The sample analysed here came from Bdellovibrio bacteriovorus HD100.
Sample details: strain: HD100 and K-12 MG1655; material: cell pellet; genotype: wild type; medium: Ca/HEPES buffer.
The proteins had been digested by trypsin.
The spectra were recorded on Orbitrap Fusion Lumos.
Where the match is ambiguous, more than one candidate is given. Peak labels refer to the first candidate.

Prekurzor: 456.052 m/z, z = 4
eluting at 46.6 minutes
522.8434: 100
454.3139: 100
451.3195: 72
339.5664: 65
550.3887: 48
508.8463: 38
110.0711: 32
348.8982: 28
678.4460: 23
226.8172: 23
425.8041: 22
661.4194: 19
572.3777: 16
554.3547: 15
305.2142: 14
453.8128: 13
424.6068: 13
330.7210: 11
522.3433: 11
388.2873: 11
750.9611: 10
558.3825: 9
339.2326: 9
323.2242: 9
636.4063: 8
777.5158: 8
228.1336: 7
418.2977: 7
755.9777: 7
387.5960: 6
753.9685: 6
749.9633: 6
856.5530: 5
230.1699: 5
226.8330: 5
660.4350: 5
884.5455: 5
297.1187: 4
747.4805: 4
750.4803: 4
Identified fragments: 451.3195 (y1), 550.3887 (y2), 678.4460 (y3), 777.5158 (y4), 418.2977 (b1), 425.8041 (b2(2+)), 454.3139 (b3(2+)), 522.8434 (b4(2+)), 348.8982 (b4(3+)), 572.3777 (b5(2+)), 636.4063 (b6(2+)), 424.6068 (b6(3+)), 660.4350 (y3-H2O), 661.4194 (y3-NH3), 228.1336 (internal VQ), 110.0711 (immonium H), 305.2142 (whole tag)
Plausible peptides:
  (tmtpro)-LK(tmtpro)GHVQVK(tmtpro) (0.99)
Modified residues: a TMTpro tag on the N-terminus, a TMTpro tag on K2 and a TMTpro tag on K8; Formula: C65[13C]21H148N16[15N]6O19; Theoretical neutral mass: 1820.1818 Da; From protein: AsmA-like C-terminal domain-containing protein (Bd2199, Q6ML23); Position in protein: 618-625; Measured neutral mass: 1820.179 Da; Order taken from the database: none